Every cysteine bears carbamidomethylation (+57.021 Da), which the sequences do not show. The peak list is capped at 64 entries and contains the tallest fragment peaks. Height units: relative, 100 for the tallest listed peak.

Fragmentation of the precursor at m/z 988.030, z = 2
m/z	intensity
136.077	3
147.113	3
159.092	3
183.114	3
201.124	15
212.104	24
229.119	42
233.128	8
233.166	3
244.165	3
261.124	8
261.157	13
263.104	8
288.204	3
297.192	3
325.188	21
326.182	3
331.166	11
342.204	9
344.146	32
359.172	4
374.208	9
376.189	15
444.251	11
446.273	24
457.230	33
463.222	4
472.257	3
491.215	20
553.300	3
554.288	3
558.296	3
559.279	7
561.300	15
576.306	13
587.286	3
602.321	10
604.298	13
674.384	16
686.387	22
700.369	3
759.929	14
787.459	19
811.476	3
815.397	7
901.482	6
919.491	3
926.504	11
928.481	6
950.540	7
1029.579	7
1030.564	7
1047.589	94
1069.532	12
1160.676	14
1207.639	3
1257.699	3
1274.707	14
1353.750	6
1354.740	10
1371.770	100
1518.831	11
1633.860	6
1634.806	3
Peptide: LDLDFPNLPYLLDGKNK
Confidence: firm, 99%
PTMs: none | Elemental formula: C92H143N21O27 | Calculated monoisotopic mass: 1974.0462 Da | Share of listed intensity explained: 87% | Bond coverage: 14 of 16 | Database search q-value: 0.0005 | Protein: Glutathione S-transferase Mu 3 (GSTM3, P21266) | Precursor neutral mass: 1974.045 Da | Stretches of unproven order: L1-D2, G14-K15
Fragment matches: y1 = 147.113; y2 = 261.157; y4 = 446.273; y5 = 561.300; y6 = 674.384; y7 = 787.459; y8 = 950.540; y9 = 1047.589; y10 = 1160.676; y11 = 1274.707; y12 = 1371.770; y12++ = 686.387; y13 = 1518.831; y13++ = 759.929; y14 = 1633.860; b2 = 229.119; b3 = 342.204; b4 = 457.230; b5 = 604.298; b7 = 815.397; b8 = 928.481; y9-H2O = 1029.579; y9-NH3 = 1030.564; y11-NH3 = 1257.699; y12-H2O = 1353.750; y12-NH3 = 1354.740; a2 = 201.124; a5 = 576.306; int(PN) = 212.104; int(PY-CO) = 233.128; int(PY) = 261.124; int(DF) = 263.104; int(PNL) = 325.188; int(DLD) = 344.146; int(FPN) = 359.172; int(LPY) = 374.208; int(LDF) = 376.189; int(FPNL) = 472.257; int(DLDF) = 491.215; int(PYLLD) = 602.321; imm(Y) = 136.077

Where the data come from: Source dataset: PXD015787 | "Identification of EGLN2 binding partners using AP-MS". The sample was sourced from Homo sapiens. Conditions of this sample: material: cell lysate GST pull-down; extract: GST affinity purification, tryptic peptides. The proteins underwent trypsin digestion. Setup: Q Exactive, HCD.